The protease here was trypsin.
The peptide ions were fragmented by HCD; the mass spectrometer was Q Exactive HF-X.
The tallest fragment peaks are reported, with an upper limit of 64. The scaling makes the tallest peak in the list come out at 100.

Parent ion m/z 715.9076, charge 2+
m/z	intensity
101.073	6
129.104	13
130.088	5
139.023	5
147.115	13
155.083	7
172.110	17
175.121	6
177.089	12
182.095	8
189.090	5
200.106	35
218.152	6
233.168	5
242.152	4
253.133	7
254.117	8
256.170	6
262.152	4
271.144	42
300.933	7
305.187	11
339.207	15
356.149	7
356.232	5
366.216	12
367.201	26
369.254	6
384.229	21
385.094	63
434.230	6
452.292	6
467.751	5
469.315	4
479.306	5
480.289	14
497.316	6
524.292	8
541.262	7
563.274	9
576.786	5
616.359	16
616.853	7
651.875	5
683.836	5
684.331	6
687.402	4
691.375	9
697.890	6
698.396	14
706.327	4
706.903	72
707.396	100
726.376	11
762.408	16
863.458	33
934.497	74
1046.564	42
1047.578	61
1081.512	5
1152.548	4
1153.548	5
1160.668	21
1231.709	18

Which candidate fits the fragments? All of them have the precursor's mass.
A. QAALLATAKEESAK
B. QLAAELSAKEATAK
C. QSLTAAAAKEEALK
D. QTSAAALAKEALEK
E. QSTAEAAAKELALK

A
b and y ions matched to peaks: 20 for A, 7 for B, 2 for C, 2 for D and 2 for E.

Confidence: confident
Assignments: 147.115 is y1, 218.152 is y2, 305.187 is y3, 434.230 is y4, 563.274 is y5, 691.375 is y6, 762.408 is y7, 863.458 is y8, 934.497 is y9, 467.751 is y9++, 1047.578 is y10, 524.292 is y10++, 1160.668 is y11, 1231.709 is y12, 616.359 is y12++, 651.875 is y13++, 200.106 is b2, 271.144 is b3, 384.229 is b4, 497.316 is b5, 129.104 is y1-H2O, 130.088 is y1-NH3, 182.095 is b2-H2O, 253.133 is b3-H2O, 254.117 is b3-NH3, 366.216 is b4-H2O, 367.201 is b4-NH3, 479.306 is b5-H2O, 480.289 is b5-NH3, 101.073 is a1, 172.110 is a2, 356.232 is a4, 706.903 is p-H2O++, 707.396 is p-NH3++, 256.170 is AAL internal, 369.254 is AALL internal